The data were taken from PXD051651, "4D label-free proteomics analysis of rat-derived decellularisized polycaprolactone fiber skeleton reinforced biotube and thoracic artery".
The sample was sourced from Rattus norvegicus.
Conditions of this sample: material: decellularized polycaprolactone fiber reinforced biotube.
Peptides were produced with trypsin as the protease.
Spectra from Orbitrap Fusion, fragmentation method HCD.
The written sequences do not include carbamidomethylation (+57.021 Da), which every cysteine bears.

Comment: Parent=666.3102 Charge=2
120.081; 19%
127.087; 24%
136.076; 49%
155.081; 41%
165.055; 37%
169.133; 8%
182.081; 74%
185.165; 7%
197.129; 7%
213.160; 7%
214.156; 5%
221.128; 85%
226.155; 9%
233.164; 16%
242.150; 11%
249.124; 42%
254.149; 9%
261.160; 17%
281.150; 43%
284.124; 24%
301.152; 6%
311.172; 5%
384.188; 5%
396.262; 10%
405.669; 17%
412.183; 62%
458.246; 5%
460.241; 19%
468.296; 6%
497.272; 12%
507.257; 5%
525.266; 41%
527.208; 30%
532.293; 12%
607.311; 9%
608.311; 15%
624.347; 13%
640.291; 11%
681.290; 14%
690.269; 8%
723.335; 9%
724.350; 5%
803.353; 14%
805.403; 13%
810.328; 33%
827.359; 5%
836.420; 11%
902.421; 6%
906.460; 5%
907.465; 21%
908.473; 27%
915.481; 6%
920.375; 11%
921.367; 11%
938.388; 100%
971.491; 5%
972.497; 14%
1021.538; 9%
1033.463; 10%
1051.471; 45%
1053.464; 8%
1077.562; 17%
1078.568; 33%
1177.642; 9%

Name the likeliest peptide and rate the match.
- TFYDPGEQIVY	high

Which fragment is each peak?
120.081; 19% Imm-F
127.087; 24% int(PG-CO)
136.076; 49% Imm-Y
155.081; 41% int(PG)
165.055; 37% n/a
169.133; 8% n/a
182.081; 74% y1
185.165; 7% int(IV-CO)
197.129; 7% n/a
213.160; 7% int(IV)
214.156; 5% int(QI-CO)
221.128; 85% a2
226.155; 9% n/a
233.164; 16% n/a
242.150; 11% int(QI)
249.124; 42% b2
254.149; 9% n/a
261.160; 17% n/a
281.150; 43% y2
284.124; 24% int(PGE)
301.152; 6% n/a
311.172; 5% n/a
384.188; 5% a3
396.262; 10% n/a
405.669; 17% n/a
412.183; 62% b3
458.246; 5% n/a
460.241; 19% n/a
468.296; 6% n/a
497.272; 12% n/a
507.257; 5% n/a
525.266; 41% int(PGEQI)
527.208; 30% b4
532.293; 12% n/a
607.311; 9% n/a
608.311; 15% n/a
624.347; 13% n/a
640.291; 11% n/a
681.290; 14% b6
690.269; 8% n/a
723.335; 9% n/a
724.350; 5% n/a
803.353; 14% n/a
805.403; 13% y7
810.328; 33% b7
827.359; 5% n/a
836.420; 11% n/a
902.421; 6% y8-H2O
906.460; 5% n/a
907.465; 21% n/a
908.473; 27% n/a
915.481; 6% n/a
920.375; 11% b8-H2O
921.367; 11% b8-NH3
938.388; 100% b8
971.491; 5% n/a
972.497; 14% n/a
1021.538; 9% n/a
1033.463; 10% b9-H2O
1051.471; 45% b9
1053.464; 8% n/a
1077.562; 17% n/a
1078.568; 33% n/a
1177.642; 9% n/a

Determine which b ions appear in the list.
b2, b3, b4, b6, b7, b8 and b9.

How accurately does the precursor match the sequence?
By calculation the m/z is 666.3113, which means an error of -1.7 ppm.

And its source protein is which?
Beta-2-glycoprotein 1 (Apoh, A6HK92), residues 39 to 49.

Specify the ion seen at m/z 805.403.
Peak m/z 805.403 -> y7: the last 7 residues (PGEQIVY), charge 1+.